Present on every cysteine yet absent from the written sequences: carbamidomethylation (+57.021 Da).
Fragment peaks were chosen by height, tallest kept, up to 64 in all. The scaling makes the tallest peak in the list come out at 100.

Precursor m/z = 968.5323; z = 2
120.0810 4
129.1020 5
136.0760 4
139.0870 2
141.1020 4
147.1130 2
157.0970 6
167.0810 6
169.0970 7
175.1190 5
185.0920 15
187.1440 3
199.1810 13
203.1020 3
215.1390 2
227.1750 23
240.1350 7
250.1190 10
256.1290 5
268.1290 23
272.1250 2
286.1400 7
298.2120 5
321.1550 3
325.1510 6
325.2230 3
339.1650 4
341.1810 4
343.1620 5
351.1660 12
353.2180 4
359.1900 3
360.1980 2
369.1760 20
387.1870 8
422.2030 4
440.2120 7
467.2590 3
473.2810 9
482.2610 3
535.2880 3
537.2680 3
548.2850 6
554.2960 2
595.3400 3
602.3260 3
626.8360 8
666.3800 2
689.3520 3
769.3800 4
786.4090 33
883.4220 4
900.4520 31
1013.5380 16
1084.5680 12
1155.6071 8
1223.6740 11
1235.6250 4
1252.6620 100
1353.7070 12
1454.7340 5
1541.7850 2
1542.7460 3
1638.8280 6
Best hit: ILAPSTTPAAINPSELNAR (confident, 99%)
Modifications: none; Calculated mass: 1935.0425 Da; Precursor mass error: +3.9 ppm; From protein: Chaperone dnaK (NCU00692, Q7SHW2); Position in protein: 370-388; Protein's organism: Neurospora crassa
Assigned peaks:
mz,ion
1252.6620,y12
786.4090,y7
900.4520,y8
268.1290,int PST-H2O
227.1750,b2
1013.5380,y9
185.0920,int PS
199.1810,a2
1084.5680,y10
1353.7070,y13
473.2810,y4
626.8360,y12^2
387.1870,int PSTT
1155.6071,y11
286.1400,int PST
169.0970,int AP
240.1350,int PAA
1638.8280,y16
167.0810,int PS-H2O
157.0970,int PS-CO
175.1190,y1
256.1290,int APS
298.2120,b3
883.4220,y8-NH3
353.2180,int PAAI
141.1020,int AP-CO
341.1810,int TPAA
769.3800,y7-NH3
1235.6250,y12-NH3
203.1020,int TT
602.3260,y5
467.2590,int PAAIN
689.3520,y6
360.1980,y3
666.3800,b7-H2O
1541.7850,y15

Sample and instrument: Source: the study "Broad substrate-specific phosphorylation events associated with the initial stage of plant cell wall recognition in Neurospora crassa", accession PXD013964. The origin of the sample is Neurospora crassa. The sample: strain: FGSC 2489; genotype: wild type; medium: Vogel's salts, pre-grown on 2% sucrose; treatment: glucomannodextrins; dose: 2 mM; time: 2 minute. Enzyme: trypsin. For these measurements the instrument was Q Exactive.